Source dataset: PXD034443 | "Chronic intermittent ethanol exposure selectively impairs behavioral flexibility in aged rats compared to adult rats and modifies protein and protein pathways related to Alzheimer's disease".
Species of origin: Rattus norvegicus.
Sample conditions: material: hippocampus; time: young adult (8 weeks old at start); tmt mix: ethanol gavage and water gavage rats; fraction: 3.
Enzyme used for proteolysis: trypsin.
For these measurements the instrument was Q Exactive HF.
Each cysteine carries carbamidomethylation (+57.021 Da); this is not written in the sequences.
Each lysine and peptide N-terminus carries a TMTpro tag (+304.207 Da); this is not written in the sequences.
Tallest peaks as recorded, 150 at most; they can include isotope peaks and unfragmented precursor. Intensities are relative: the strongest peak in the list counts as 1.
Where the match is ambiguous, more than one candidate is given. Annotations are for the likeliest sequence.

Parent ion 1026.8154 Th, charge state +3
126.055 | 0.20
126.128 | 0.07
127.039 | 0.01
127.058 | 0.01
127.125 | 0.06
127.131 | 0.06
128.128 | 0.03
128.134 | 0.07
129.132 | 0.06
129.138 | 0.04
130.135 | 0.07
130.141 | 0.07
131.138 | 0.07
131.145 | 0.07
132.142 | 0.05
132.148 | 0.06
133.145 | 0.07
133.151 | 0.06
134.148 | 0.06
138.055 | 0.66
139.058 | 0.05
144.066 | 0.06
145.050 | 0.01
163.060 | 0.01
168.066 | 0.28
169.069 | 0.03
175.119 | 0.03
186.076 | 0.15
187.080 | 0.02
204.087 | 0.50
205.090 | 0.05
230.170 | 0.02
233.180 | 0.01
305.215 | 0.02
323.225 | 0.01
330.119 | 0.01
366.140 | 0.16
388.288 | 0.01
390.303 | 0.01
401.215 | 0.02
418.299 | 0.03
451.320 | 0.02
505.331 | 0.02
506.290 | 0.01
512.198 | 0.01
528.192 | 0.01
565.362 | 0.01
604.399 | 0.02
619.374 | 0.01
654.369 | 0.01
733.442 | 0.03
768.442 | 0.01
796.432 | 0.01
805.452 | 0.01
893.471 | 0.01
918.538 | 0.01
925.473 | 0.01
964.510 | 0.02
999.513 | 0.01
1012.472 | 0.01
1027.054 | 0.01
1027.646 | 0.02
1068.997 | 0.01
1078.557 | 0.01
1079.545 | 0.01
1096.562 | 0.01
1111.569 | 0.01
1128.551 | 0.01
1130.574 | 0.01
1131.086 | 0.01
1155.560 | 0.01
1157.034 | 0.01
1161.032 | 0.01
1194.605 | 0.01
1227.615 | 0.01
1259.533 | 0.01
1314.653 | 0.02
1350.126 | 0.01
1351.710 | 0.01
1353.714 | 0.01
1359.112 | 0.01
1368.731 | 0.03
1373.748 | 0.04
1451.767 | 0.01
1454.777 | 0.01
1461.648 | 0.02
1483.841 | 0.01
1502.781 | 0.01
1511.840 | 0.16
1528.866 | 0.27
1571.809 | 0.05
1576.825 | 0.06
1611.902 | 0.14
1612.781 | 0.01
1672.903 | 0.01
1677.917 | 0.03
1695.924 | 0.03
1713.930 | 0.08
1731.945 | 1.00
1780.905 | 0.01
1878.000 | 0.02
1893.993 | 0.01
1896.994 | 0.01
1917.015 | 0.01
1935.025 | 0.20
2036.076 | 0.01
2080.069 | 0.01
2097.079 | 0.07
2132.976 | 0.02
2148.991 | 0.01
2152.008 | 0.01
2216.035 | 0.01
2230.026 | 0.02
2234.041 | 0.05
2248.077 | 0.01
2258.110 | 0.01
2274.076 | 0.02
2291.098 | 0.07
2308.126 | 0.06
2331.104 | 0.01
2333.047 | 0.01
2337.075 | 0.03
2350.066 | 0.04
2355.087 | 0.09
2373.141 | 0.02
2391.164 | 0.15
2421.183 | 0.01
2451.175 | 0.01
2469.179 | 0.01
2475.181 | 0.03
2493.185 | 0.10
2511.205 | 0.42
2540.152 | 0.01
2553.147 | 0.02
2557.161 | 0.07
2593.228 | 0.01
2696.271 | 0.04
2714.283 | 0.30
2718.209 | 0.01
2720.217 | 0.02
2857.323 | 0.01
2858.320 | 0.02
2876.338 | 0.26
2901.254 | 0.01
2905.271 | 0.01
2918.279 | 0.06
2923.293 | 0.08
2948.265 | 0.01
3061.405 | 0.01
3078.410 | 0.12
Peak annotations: y1 = 451.320, b1 = 418.299, b2 = 505.331, b3 = 604.399, b4 = 733.442, b5 = 893.471, b6 = 964.510, y3-NH3 = 619.374, HexNAc fragment oxonium = 138.055, HexNAc fragment oxonium = 144.066, HexNAc-2H2O oxonium = 168.066, HexNAc-H2O oxonium = 186.076, HexNAc oxonium = 204.087, HexHexNAc oxonium = 366.140, HexHexNAcFuc oxonium = 512.198, Hex2HexNAc oxonium = 528.192, Y0 = 1528.866, Y1 = 1731.945, Y1+Fuc = 1878.000, Y2 = 1935.025, Y3 = 2097.079, tag ion = 305.215, reporter ion = 126.128, reporter ion = 127.125, reporter ion = 127.131, reporter ion = 128.128, reporter ion = 128.134, reporter ion = 129.132, reporter ion = 129.138, reporter ion = 130.135, reporter ion = 130.141, reporter ion = 131.138, reporter ion = 131.145, reporter ion = 132.142, reporter ion = 132.148, reporter ion = 133.145, reporter ion = 133.151, reporter ion = 134.148, HexNAc fragment oxonium 13C = 139.058, HexNAc-2H2O oxonium 13C = 169.069, HexNAc-H2O oxonium 13C = 187.080, HexNAc oxonium 13C = 205.090
Top candidate: LSVECANK plus an N-glycan near 1550 Da; its composition is open
Match confidence: fairly high